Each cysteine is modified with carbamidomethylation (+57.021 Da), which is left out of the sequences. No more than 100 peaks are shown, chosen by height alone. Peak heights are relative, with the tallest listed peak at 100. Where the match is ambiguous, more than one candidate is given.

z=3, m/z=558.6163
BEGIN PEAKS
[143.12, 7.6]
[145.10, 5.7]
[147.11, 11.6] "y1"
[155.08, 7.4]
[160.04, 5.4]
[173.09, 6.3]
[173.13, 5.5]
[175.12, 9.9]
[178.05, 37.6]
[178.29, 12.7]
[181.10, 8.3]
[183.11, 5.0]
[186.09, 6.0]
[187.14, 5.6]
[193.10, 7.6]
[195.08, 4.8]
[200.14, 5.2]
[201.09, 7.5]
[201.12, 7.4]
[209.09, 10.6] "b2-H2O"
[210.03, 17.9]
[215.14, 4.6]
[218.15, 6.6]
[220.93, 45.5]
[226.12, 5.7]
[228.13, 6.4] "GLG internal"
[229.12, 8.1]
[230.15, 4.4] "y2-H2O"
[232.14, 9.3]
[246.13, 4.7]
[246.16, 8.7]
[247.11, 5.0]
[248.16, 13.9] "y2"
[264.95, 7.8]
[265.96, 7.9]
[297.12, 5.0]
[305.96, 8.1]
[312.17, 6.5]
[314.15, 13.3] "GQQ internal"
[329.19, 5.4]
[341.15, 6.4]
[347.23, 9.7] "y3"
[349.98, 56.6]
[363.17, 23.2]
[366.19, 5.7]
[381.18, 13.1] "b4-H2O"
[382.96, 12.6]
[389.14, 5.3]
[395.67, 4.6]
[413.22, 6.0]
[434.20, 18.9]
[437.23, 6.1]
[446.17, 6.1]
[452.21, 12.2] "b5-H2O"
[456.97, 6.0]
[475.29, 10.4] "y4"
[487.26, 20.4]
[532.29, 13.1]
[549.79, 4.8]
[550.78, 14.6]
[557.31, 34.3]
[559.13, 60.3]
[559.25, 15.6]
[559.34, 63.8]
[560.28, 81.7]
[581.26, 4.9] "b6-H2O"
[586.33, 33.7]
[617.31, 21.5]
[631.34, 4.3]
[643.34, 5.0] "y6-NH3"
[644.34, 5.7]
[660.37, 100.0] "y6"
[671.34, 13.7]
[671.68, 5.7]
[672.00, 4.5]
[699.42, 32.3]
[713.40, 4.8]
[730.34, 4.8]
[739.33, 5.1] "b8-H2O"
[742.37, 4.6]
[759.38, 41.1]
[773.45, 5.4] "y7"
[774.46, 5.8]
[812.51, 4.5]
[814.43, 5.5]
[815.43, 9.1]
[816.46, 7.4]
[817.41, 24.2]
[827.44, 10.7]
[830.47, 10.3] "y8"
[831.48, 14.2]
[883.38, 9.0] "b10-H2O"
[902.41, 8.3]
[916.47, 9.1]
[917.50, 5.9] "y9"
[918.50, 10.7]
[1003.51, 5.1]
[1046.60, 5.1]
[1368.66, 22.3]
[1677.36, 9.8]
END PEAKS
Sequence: EPATAEGTSGLGQQVTK
How sure: almost certain, 99%
PTMs: none | Molecular formula: C69H116N20O28 | Theoretical neutral mass: 1672.8268 Da | Matched intensity: 18% | Bond coverage: 8 of 16 | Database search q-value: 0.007 | Measured neutral mass: 1672.827 Da

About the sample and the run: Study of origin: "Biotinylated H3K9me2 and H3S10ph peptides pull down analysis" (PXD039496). In terms of species, the sample is from Mus musculus. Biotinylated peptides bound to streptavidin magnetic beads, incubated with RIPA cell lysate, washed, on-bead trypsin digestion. Sample conditions: strain: EGFP-SSC cell line; material: spermatogonial stem cell lysate; treatment: H3K9me2 peptide bait; time: 48 h differentiation co-culture; extract: biotin-streptavidin peptide pull-down, on-bead digest. Enzyme: trypsin. Acquired on Orbitrap Fusion Lumos. Charge deconvolution was applied to those fragments whose charge was readable.